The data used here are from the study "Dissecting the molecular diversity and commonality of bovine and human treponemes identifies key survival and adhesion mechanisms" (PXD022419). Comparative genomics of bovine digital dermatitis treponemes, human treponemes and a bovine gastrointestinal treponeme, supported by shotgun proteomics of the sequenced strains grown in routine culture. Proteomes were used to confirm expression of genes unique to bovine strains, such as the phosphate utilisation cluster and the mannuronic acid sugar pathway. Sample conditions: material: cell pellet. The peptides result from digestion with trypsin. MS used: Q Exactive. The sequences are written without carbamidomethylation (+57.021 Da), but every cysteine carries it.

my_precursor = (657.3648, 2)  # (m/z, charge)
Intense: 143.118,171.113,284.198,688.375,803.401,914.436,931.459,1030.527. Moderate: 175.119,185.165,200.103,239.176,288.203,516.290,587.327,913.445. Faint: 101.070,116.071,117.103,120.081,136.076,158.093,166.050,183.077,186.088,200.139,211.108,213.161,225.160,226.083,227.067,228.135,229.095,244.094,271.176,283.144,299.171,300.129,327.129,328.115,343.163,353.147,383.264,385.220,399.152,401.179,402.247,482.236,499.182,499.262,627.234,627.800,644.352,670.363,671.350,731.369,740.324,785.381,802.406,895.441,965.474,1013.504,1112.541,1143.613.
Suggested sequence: GLLVQDTANNIR (confidence 0.99)
Modified residues: none
Chemical formula: C55H96N18O19
Intensity explained: 84%
Bonds covered: 10 of 11
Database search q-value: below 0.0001
Source protein: P83100 family protein (HMPREF9195_00864, A0AA87NV34)
Protein positions: 569-580
Order taken from the database: G1-L2
Explained peaks: {"imm Q": 101.070, "a(2)": 143.118, "y(1)-17": 158.093, "b(2)": 171.113, "y(1)": 175.119, "int LV-28": 185.165, "int AN": 186.088, "int VQ-28": 200.139, "int LV": 213.161, "int VQ": 228.135, "int NN": 229.095, "int QD": 244.094, "y(2)-17": 271.176, "b(3)": 284.198, "y(2)": 288.203, "int ANN": 300.129, "int VQD": 343.163, "b(4)": 383.264, "y(3)-17": 385.220, "int TANN": 401.179, "y(3)": 402.247, "y(4)-17": 499.262, "y(4)": 516.290, "y(5)": 587.327, "y(6)-18": 670.363, "y(6)-17": 671.350, "y(6)": 688.375, "y(7)": 803.401, "y(8)-18": 913.445, "y(8)-17": 914.436, "y(8)": 931.459, "y(9)-17": 1013.504, "y(9)": 1030.527, "y(10)": 1143.613}